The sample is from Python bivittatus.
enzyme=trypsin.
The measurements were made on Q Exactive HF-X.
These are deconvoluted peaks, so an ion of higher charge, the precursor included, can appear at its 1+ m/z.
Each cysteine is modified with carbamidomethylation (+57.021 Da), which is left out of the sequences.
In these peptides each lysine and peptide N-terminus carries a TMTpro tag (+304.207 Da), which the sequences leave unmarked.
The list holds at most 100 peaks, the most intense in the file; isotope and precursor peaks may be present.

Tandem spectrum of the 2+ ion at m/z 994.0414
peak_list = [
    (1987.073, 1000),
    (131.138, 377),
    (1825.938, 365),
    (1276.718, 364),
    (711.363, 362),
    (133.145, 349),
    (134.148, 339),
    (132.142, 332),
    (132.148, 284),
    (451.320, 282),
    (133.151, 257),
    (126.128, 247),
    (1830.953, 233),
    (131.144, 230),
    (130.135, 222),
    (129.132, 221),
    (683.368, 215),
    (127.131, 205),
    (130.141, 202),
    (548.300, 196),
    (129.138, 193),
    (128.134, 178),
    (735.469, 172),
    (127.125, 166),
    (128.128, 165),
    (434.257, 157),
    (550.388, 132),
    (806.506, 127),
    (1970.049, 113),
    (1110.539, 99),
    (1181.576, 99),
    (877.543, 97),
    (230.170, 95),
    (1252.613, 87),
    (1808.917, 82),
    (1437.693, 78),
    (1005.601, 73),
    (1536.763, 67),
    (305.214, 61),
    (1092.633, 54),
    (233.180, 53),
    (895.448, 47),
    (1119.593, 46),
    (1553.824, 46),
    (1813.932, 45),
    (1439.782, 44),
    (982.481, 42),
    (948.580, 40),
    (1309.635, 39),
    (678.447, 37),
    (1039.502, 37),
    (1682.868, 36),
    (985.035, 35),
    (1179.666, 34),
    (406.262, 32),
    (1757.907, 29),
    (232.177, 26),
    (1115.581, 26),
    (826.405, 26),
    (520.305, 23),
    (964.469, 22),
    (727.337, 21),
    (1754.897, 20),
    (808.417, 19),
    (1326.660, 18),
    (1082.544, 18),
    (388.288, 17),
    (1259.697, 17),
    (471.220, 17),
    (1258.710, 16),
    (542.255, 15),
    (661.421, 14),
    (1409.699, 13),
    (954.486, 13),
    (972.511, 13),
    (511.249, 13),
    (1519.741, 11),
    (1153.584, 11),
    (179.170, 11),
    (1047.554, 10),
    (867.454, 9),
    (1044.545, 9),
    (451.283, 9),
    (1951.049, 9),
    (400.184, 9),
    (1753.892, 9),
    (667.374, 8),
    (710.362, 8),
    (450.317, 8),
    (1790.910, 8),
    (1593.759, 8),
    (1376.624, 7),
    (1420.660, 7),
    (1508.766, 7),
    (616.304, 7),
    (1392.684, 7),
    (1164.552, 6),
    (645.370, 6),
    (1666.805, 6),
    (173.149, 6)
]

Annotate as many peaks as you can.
[(451.320, "y1"), (550.388, "y2"), (678.447, "y3"), (735.469, "y4"), (806.506, "y5"), (877.543, "y6"), (948.580, "y7"), (1005.601, "y8"), (1092.633, "y9"), (1179.666, "y10"), (1276.718, "y11"), (1439.782, "y12"), (1553.824, "y13"), (434.257, "b1"), (548.300, "b2"), (711.363, "b3"), (808.417, "b4"), (895.448, "b5"), (982.481, "b6"), (1039.502, "b7"), (1110.539, "b8"), (1181.576, "b9"), (1252.613, "b10"), (1309.635, "b11"), (1437.693, "b12"), (1536.763, "b13"), (661.421, "y3-NH3"), (1258.710, "y11-H2O"), (1259.697, "y11-NH3"), (964.469, "b6-H2O"), (1164.552, "b9-NH3"), (1420.660, "b12-NH3"), (1519.741, "b13-NH3"), (406.262, "a1"), (520.305, "a2"), (683.368, "a3"), (867.454, "a5"), (954.486, "a6"), (1082.544, "a8"), (1153.584, "a9"), (1409.699, "a12"), (1508.766, "a13"), (985.035, "parent-H2O++"), (1987.073, "parent"), (400.184, "int PSSGA"), (471.220, "int PSSGAA"), (305.214, "whole tag"), (126.128, "reporter ion"), (127.125, "reporter ion"), (127.131, "reporter ion"), (128.128, "reporter ion"), (128.134, "reporter ion"), (129.132, "reporter ion"), (129.138, "reporter ion"), (130.135, "reporter ion"), (130.141, "reporter ion"), (131.138, "reporter ion"), (131.144, "reporter ion"), (132.142, "reporter ion"), (132.148, "reporter ion"), (133.145, "reporter ion"), (133.151, "reporter ion"), (134.148, "reporter ion")]

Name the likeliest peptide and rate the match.
* ENYPSSGAAAGQVK - 99%

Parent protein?
Plakophilin-2 (PKP2, A0A9F2NCH8), residues 241 to 254.

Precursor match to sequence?
The calculated m/z equals 994.0407; accordingly, the error equals +0.8 ppm.

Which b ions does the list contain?
b1, b2, b3, b4, b5, b6, b7, b8, b9, b10, b11, b12 and b13.

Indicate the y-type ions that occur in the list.
y1, y2, y3, y4, y5, y6, y7, y8, y9, y10, y11, y12 and y13.